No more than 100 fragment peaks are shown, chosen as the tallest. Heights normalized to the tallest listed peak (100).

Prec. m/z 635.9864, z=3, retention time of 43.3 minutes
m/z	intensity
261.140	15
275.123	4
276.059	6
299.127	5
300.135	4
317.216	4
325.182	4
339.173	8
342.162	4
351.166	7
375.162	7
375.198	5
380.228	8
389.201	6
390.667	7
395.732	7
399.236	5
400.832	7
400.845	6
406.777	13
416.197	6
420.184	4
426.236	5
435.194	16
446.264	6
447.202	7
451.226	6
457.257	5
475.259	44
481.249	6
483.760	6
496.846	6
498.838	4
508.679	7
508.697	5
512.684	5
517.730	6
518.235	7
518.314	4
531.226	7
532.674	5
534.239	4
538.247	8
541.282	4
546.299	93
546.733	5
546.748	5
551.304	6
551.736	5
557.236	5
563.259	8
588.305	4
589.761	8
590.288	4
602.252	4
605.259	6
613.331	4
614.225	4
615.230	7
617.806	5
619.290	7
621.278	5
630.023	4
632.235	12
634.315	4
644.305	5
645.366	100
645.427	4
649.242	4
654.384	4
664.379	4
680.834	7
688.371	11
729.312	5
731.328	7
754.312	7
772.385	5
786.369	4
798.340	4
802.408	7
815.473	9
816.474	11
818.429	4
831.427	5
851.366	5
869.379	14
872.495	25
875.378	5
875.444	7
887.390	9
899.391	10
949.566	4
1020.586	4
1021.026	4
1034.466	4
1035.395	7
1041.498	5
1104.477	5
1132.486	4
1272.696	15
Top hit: ALAC(cam)DPTSAFGGIVAVNSR
Match probability: 0.99
Formula: C81H132N24O27S | Monoisotopic mass: 1904.9414 Da | Neutral mass: 1904.937 Da | Stretches of unproven order: A1-C4, P6-T7, S8-A9, G12-I13, V16-R19
Assignments: [(645.366, "y6"), (546.299, "y5"), (475.259, "y4"), (872.495, "y9"), (869.379, "b9-H2O"), (688.371, "y14++"), (815.473, "y8"), (887.390, "b9"), (531.226, "b5"), (416.197, "b4"), (399.236, "y8-H2O++"), (457.257, "y4-H2O"), (729.312, "b7"), (1034.466, "b10"), (798.340, "b8-H2O")]

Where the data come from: Material from Caulobacter vibrioides NA1000 was analysed. The sample: strain: NA1000; medium: PYE. The peptides come from proteins digested with trypsin. These spectra were measured on timsTOF Pro.